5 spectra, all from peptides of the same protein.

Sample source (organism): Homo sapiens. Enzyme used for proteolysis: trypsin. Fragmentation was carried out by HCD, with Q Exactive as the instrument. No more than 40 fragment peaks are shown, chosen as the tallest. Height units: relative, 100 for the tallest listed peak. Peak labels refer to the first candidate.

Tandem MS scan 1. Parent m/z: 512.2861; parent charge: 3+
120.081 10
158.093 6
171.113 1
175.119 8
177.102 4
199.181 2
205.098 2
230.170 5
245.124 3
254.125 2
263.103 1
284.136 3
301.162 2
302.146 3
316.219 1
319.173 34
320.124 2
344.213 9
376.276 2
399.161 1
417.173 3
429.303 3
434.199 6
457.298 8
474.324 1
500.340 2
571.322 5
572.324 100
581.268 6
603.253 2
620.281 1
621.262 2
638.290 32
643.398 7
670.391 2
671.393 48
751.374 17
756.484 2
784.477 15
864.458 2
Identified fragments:
572.324 → b3
671.393 → b4
319.173 → y3
638.290 → y6
751.374 → y7
784.477 → b5
120.081 → F immonium
344.213 → b1
175.119 → y1
457.298 → b2
643.398 → a4
581.268 → y5
158.093 → y1-NH3
434.199 → y4
230.170 → whole tag
177.102 → GF-CO internal
417.173 → y4-NH3
302.146 → y3-NH3
429.303 → a2
245.124 → y2-NH3
756.484 → a5
301.162 → y3-H2O
621.262 → y6-NH3
205.098 → GF internal
864.458 → y8
320.124 → GFD internal
620.281 → y6-H2O
316.219 → a1
171.113 → LG internal
263.103 → FD internal
Potential peptides:
#1 [+229.1629]-NLDVILGFDGSR - confident, 99%

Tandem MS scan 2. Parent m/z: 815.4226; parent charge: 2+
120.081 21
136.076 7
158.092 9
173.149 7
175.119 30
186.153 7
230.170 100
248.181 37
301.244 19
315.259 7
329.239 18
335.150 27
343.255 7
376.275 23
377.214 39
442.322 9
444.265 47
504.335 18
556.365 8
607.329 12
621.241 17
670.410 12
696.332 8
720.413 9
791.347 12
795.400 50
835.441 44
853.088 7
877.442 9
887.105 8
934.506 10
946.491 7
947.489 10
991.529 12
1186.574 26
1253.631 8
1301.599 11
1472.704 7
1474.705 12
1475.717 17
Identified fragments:
230.170 → whole tag
795.400 → y7
444.265 → b2
835.441 → b5
377.214 → y3
175.119 → y1
1186.574 → y10
120.081 → F immonium
301.244 → a1
329.239 → b1
607.329 → b3
991.529 → b7
1301.599 → y11
934.506 → b6
158.092 → y1-NH3
720.413 → b4
1253.631 → b9
696.332 → y6
136.076 → Y immonium
Potential peptides:
#1 [+229.1629]-VDYLDVGFDTTR - confident, 99%

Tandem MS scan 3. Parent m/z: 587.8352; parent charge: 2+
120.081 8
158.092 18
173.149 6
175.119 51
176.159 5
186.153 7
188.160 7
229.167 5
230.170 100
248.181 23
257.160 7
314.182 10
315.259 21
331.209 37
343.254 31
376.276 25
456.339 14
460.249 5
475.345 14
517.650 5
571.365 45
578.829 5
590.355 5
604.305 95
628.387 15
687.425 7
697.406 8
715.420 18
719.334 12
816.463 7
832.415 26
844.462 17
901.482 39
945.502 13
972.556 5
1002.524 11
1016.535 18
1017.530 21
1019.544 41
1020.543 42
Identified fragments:
230.170 → whole tag
604.305 → y6
175.119 → y1
571.365 → b3
901.482 → b7
331.209 → y3
343.254 → b1
832.415 → y8
315.259 → a1
158.092 → y1-NH3
715.420 → b5
844.462 → b6
628.387 → b4
456.339 → b2
719.334 → y7
314.182 → y3-NH3
697.406 → b5-H2O
257.160 → y2-NH3
816.463 → a6
687.425 → a5
460.249 → y4
578.829 → precursor-H2O^2
Potential peptides:
#1 [+229.1629]-LLDGSEGVR - confident, 99%

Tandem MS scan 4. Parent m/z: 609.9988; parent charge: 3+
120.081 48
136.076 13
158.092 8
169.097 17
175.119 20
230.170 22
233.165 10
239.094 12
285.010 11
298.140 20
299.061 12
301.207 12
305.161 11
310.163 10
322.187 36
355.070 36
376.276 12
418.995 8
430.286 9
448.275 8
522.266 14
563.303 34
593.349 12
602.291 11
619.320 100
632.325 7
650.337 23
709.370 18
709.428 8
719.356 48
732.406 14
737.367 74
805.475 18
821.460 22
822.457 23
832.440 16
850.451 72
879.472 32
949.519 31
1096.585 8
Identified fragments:
619.320 → y5
737.367 → b5
850.451 → b6
719.356 → b5-H2O
120.081 → F immonium
322.187 → y2
563.303 → b3
879.472 → y7
949.519 → b7
822.457 → a6
650.337 → b4
230.170 → whole tag
298.140 → PAE internal
175.119 → y1
709.370 → a5
169.097 → PA internal
832.440 → b6-H2O
732.406 → y6
522.266 → y4
301.207 → b1
602.291 → y5-NH3
305.161 → y2-NH3
310.163 → y5^2
448.275 → b2
158.092 → y1-NH3
1096.585 → b8
632.325 → b4-H2O
Potential peptides:
#1 [+229.1629]-AFDSSLVFIPAEFR - confident, 99%

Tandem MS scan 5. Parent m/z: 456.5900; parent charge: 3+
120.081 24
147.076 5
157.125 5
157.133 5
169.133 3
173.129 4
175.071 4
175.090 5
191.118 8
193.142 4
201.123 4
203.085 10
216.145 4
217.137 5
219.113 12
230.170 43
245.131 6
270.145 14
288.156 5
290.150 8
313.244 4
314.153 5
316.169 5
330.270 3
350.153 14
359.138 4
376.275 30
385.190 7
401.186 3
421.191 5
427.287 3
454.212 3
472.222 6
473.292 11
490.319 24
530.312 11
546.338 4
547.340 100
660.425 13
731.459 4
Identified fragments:
547.340 → y3
230.170 → whole tag
376.275 → y1
120.081 → F immonium
490.319 → y2
350.153 → MAF internal
270.145 → b3-H2O
660.425 → y4
219.113 → AF internal
530.312 → y3-NH3
473.292 → y2-NH3
203.085 → MA internal
191.118 → AF-CO internal
290.150 → AFA internal
245.131 → IM internal
472.222 → b5-H2O
147.076 → a2
217.137 → IM-CO internal
316.169 → IMA internal
175.090 → MA-CO internal
288.156 → b3
421.191 → MAFA internal
175.071 → b2
731.459 → y5
173.129 → SI-CO internal
201.123 → SI internal
401.186 → b4-H2O
Potential peptides:
#1 SSIMAFAIGNK[+229.1629] - confident, 99%

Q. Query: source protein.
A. Collagen alpha-3(VI) chain (COL6A3, P12111).